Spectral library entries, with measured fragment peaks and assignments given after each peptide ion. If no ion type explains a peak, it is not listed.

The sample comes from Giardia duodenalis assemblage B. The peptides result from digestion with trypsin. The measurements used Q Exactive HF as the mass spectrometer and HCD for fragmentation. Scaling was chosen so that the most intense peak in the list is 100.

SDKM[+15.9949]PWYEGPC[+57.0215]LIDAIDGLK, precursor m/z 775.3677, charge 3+
171.113:5(internal-GL)  175.072:5(a2)  203.067:7(b2)  230.096:12(internal-PC[+57.0215]-CO)  245.095:4(internal-M[+15.9949]P)  256.144:13(internal-PW-CO)  258.091:21(internal-PC[+57.0215])  260.197:8(y2)
265.119:8(internal-YE-CO)  284.138:23(internal-PW)  293.115:5(internal-YE)  313.151:14(b3-H2O)  315.112:24(internal-GPC[+57.0215])  317.218:38(y3)  331.161:25(b3)  350.136:4(internal-YEG)
357.175:5(internal-AIDG)  371.176:15(internal-PC[+57.0215]L)  381.169:5(b6++)  414.195:8(b4-CH4SO)  432.248:23(y4)  447.203:9(internal-PWY)  460.187:8(b4-H2O)  478.194:19(b4)
484.259:4(internal-PC[+57.0215]LI)  545.334:15(y5)  576.242:6(internal-PWYE)  607.827:29(y11++)  616.367:37(y6)  636.335:7(y12++)  697.327:12(b6-CH4SO)  731.392:100(y7)
733.334:5(a6)  761.330:20(b6)  844.479:98(y8)  860.393:7(b7-CH4SO)  906.379:5(b7-H2O)  924.387:14(b7)  957.564:46(y9)  989.439:9(b8-CH4SO)
1046.459:8(b9-CH4SO)  1053.432:12(b8)  1100.567:4(y10-NH3)  1110.454:12(b9)  1117.594:26(y10)  1214.643:23(y11)  1271.667:32(y12)  1400.699:10(y13)
1563.761:7(y14)
Match confidence: strong, 95%